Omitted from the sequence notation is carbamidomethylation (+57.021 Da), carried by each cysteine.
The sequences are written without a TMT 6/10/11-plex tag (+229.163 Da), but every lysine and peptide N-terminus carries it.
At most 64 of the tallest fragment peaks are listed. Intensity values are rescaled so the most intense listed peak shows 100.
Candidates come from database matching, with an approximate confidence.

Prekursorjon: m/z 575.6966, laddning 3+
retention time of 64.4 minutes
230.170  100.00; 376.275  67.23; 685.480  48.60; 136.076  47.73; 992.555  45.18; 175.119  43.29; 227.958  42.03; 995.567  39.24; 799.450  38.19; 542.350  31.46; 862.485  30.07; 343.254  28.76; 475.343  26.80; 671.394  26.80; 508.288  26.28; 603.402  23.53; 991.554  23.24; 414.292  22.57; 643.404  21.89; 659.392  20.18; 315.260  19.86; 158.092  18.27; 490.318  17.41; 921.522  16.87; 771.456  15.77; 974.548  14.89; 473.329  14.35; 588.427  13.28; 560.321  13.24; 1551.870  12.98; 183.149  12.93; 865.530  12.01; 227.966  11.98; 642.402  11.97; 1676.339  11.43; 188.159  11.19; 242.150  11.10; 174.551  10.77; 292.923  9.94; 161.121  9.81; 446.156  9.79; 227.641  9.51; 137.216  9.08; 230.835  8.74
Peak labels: 376.275 (y1), 475.343 (y2), 588.427 (y3), 685.480 (y4), 343.254 (b1), 414.292 (b2), 542.350 (b3), 671.394 (b4), 799.450 (b5), 315.260 (a1), 771.456 (a5), 230.170 (intact tag)
Match: LAQEQIQPLVK [secure, 99%]
Formula: C73[13C]8H139N17[15N]2O21 | Calculated monoisotopic mass: 1724.0602 Da | Error: +4.5 ppm | Explained intensity: 41% | Bonds covered: 9 of 10 | Measured neutral mass: 1724.068 Da

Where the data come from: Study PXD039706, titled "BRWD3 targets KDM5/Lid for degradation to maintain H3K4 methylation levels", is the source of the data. The biological source of the sample is Drosophila melanogaster. The sample: material: embryos; time: 18-24 h after egg laying; extract: anti-HA immunoprecipitation; mixed conditions: BRWD3-HA IP and Oregon-R control IP, 3 replicates each. Proteins were digested with trypsin. Instrument: Orbitrap Fusion, HCD.